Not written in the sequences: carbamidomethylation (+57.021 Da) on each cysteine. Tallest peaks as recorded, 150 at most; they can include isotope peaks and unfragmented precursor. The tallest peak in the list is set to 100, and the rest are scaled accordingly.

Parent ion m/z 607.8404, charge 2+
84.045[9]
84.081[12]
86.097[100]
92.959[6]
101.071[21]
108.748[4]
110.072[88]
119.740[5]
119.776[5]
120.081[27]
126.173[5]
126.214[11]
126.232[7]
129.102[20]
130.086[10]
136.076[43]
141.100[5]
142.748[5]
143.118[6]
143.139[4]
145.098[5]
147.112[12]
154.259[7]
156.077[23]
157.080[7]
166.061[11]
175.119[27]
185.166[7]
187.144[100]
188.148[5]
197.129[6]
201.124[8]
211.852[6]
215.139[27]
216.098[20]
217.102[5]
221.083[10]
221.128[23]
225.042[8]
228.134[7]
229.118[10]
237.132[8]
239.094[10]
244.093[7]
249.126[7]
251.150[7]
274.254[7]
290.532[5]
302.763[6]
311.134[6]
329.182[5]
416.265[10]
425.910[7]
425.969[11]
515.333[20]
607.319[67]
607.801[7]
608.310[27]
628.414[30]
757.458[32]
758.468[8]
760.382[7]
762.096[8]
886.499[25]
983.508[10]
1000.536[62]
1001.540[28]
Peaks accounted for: 175.12 is y1, 416.27 is y3, 515.33 is y4, 628.41 is y5, 757.46 is y6, 886.50 is y7, 1000.54 is y8, 215.14 is b2, 329.18 is b3, 983.51 is y8-NH3, 197.13 is b2-H2O, 187.14 is a2, 216.10 is internal NE-CO, 228.13 is internal LN, 244.09 is internal NE, 84.05 is imm. E-H2O, 86.10 is imm. L/I, 101.07 is imm. Q, 188.15 is a2 iso1, 217.10 is internal NE-CO iso1, 758.47 is y6 iso1, 1001.54 is y8 iso1
Peptide call: TLNEELVQLR
Reliability: 0.99
Calculated mass: 1213.6667 Da | Precursor error: -0.3 ppm | Intensity explained: 49% | Protein match: Uncharacterized protein, isoform D (Dmel\CG18304, M9PCE3) | Position in protein: 837-846 | Protein's organism: Drosophila melanogaster | Residues whose order the peaks leave open: T1-L2, Q8-L9

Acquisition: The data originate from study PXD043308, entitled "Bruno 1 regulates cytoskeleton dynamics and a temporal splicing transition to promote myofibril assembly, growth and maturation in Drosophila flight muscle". Species of origin: Drosophila melanogaster. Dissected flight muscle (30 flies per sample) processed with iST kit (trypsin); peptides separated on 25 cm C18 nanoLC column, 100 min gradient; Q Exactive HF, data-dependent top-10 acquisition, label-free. The sample was digested using trypsin. Fragmentation: HCD; instrument: Q Exactive HF.